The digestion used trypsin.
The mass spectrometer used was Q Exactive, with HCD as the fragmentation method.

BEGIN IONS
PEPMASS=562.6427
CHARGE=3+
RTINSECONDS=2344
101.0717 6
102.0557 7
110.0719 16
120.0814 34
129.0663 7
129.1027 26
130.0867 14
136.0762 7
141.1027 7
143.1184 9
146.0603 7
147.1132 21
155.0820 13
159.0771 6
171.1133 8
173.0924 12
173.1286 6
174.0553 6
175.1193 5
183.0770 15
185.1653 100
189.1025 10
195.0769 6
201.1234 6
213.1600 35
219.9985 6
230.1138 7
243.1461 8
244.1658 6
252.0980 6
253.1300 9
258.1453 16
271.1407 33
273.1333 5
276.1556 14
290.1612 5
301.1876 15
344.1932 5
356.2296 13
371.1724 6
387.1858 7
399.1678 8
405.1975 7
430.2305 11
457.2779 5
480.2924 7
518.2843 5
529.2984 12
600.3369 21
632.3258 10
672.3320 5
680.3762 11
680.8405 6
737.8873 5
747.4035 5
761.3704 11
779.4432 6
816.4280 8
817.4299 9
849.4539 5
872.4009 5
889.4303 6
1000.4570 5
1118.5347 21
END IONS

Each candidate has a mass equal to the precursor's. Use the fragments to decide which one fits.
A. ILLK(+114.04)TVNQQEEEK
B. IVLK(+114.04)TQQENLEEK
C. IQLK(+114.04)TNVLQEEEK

Selected: B, IVLK(+114.04)TQQENLEEK.

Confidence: almost certain
Ions assigned: a(2) (185.1653) | b(2) (213.1600) | y(1)-H2O (129.1027) | y(9) (1118.5347) | y(1) (147.1132) | y(2)-H2O (258.1453) | y(1)-NH3 (130.0867) | y(2) (276.1556) | y(6) (761.3704) | y(5) (632.3258) | y(3)-H2O (387.1858) | imm E (102.0557) | y(3) (405.1975) | imm Q (101.0717) | y(7) (889.4303) | y(10)(2+) (680.8405) | int. LK(+114.04)T (457.2779) | y(4) (518.2843) | y(10)-NH3(2+) (672.3320) | y(7)-NH3 (872.4009) | y(8)-NH3 (1000.4570)